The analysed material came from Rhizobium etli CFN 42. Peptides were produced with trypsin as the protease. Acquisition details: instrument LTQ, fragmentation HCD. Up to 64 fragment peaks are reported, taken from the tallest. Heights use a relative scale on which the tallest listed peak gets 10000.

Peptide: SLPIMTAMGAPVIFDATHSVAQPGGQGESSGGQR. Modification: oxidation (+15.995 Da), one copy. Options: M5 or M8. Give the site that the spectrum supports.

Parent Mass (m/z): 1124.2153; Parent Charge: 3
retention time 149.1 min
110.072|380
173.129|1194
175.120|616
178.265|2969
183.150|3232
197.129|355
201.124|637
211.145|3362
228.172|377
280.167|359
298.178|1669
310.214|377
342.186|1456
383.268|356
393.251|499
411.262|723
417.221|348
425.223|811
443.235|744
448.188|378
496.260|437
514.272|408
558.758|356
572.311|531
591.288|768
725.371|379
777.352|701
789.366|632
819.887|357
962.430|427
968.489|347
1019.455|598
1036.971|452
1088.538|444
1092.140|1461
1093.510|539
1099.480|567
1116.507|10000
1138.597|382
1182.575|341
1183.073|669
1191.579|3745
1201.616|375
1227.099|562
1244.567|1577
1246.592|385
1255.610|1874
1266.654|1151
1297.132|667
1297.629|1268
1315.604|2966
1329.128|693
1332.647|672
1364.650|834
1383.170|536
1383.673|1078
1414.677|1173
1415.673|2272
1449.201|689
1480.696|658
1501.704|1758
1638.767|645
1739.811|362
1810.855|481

The residue carrying it is M8: SLPIMTAM(+15.99)GAPVIFDATHSVAQPGGQGESSGGQR. Modification at M8 explains y27²⁺ at 1329.128 and y28²⁺ at 1364.650; modification at M5 does not.

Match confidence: 0.99
Explained peaks: 1116.507 is y12, 1191.579 is y24²⁺, 211.145 is internal-LP, 183.150 is internal-LP-CO, 1315.604 is y14, 1255.610 is y26²⁺, 1501.704 is y16, 298.178 is b3, 1244.567 is y13, 342.186 is internal-PIM, 1297.629 is y27-CH4SO²⁺ M+1, 173.129 is a2, 1414.677 is y15, 1364.650 is y28²⁺, 591.288 is y6, 443.235 is internal-PIMT, 411.262 is b4, 777.352 is y8, 1329.128 is y27²⁺, 1332.647 is y28-CH4SO²⁺, 1183.073 is y24-NH3²⁺, 1297.132 is y27-CH4SO²⁺, 1480.696 is y30²⁺, 1638.767 is y17, 201.124 is b2, 175.120 is y1, 1019.455 is y11, 1099.480 is y12-NH3, 1227.099 is y25²⁺, 1093.510 is y22²⁺, 572.311 is internal-PVIFD, 393.251 is b4-H2O, 1810.855 is y19, 1036.971 is y21²⁺, 962.430 is y10, 514.272 is internal-PIMTA, 110.072 is imm H, 310.214 is internal-PVI, 1739.811 is y18, 280.167 is b3-H2O, 819.887 is y17²⁺, 558.758 is y12²⁺, 383.268 is a4, 197.129 is internal-PV, 417.221 is y4, 1182.575 is y24-H2O²⁺